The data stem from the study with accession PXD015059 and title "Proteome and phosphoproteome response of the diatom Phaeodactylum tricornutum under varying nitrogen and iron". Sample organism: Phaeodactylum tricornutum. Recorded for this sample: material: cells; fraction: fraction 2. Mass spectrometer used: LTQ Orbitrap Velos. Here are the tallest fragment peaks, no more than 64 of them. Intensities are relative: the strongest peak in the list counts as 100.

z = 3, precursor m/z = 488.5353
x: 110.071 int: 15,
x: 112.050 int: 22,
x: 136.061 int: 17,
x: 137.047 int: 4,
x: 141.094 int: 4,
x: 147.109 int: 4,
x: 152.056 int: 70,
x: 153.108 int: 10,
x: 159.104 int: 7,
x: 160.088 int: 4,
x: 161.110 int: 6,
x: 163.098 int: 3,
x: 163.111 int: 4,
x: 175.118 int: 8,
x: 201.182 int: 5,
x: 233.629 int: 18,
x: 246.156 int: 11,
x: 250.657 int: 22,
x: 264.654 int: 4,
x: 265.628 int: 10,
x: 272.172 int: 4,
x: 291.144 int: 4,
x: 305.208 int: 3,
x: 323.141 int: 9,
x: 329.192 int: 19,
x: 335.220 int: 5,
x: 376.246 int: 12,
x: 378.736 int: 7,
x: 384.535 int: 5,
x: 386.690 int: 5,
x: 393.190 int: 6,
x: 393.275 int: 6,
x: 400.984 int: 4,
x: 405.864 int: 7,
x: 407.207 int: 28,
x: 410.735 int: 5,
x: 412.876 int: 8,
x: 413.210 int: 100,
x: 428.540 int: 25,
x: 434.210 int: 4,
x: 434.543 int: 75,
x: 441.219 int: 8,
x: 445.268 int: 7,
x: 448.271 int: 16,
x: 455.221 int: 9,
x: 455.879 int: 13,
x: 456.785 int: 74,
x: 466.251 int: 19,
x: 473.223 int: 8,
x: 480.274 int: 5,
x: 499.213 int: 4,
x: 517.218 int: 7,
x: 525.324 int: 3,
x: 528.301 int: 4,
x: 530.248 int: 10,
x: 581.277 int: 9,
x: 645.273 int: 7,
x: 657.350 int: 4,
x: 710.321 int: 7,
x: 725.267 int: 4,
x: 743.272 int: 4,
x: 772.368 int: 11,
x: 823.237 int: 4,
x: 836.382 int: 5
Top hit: unidentified